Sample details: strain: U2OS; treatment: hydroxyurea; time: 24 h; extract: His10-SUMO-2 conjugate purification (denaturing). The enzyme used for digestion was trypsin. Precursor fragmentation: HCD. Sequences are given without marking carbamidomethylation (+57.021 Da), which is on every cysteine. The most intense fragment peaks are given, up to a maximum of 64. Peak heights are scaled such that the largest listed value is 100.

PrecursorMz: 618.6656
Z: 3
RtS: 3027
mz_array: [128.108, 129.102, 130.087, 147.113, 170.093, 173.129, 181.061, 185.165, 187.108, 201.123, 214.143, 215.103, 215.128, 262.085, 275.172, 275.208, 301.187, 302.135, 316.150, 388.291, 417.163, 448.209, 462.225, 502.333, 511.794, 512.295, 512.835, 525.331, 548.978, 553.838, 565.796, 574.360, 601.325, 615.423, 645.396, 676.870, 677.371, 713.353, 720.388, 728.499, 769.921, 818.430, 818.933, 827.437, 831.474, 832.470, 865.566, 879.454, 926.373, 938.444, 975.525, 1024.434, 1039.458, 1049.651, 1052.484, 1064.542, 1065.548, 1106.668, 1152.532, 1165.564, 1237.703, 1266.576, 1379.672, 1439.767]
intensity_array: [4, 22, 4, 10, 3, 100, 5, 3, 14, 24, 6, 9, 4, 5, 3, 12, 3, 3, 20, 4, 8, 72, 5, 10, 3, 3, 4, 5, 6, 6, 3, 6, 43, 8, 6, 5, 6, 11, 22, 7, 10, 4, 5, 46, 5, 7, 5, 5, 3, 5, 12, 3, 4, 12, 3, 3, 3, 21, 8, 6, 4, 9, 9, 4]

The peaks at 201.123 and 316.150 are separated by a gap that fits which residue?
The spacing of 115.027 matches aspartate (D), whose residue mass is 115.027.

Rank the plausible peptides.
TVDVSDMGPSHIINIKK
Assignment confidence: 0.99

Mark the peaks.
129.10 y1-H2O | 130.09 y1-NH3 | 147.11 y1 | 173.13 a2 | 187.11 internal-VS | 201.12 b2 | 215.10 internal-VD | 275.21 y2 | 302.14 internal-DVS | 316.15 b3 | 388.29 y3 | 417.16 internal-DVSD | 502.33 y4 | 525.33 y9(2+) | 553.84 y10(2+) | 615.42 y5 | 676.87 y12(2+) | 677.37 y12(2+) 13C | 720.39 y13(2+) | 728.50 y6 | 769.92 y14(2+) | 818.43 y15-H2O(2+) | 818.93 y15-H2O(2+) 13C | 827.44 y15(2+) | 865.57 y7 | 1049.65 y9 | 1106.67 y10 | 1237.70 y11 | 1439.77 y13

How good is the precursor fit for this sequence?
Expected m/z 618.6645; deviation +1.8 ppm.

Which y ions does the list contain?
y1, y2, y3, y4, y5, y6, y7, y9, y10, y11, y12, y13, y14 and y15.

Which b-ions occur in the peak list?
b2 and b3.